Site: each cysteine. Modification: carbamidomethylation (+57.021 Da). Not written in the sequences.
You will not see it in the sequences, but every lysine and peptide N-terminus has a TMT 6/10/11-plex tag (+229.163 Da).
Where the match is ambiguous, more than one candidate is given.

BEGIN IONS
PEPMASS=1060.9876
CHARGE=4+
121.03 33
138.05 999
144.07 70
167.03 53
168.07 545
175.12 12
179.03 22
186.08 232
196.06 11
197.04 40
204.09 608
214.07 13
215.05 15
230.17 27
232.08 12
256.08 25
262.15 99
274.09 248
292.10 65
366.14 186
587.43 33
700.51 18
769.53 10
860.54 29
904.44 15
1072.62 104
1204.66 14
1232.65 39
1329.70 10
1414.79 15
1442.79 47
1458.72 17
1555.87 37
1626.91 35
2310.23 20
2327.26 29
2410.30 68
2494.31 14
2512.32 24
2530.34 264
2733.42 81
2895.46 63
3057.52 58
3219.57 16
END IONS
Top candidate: KLCPDCPLLAPLN(+1913.68)DSR
Confidence in the match: highly likely, 90%
Calculated mass: 4239.9313 Da | Error: -2.4 ppm | Order not shown by the fragments: P4-D5, P11-D14
Marked peaks: 175.12: y1+, 262.15: y2+, 587.43: b1+, 700.51: b2+, 860.54: b3+, 1072.62: b5+, 1232.65: b6+, 1329.70: b7+, 1442.79: b8+, 1555.87: b9+, 1626.91: b10+, 1204.66: a6+, 1414.79: a8+, 138.05: oxonium HexNAc fragment, 144.07: oxonium HexNAc fragment, 168.07: oxonium HexNAc-2H2O, 186.08: oxonium HexNAc-H2O, 204.09: oxonium HexNAc, 274.09: oxonium NeuAc-H2O, 292.10: oxonium NeuAc, 366.14: oxonium HexHexNAc, 2327.26: Y0+, 2530.34: Y1+, 2733.42: Y2+, 2895.46: Y3+, 3057.52: Y4+, 3219.57: Y5+, 230.17: tag ion

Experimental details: Sample: Homo sapiens. Conditions of this sample: strain: SPC2 induced pluripotent stem cell line; material: iPSC-derived alveolar epithelial type 2 cells; time: day 113 of differentiation; medium: CK+DCI medium, 3D Matrigel alveolospheres. The sample was digested using trypsin. Run on Q Exactive HF-X. Fragment peaks have been charge-reduced to 1+ wherever their charge could be determined.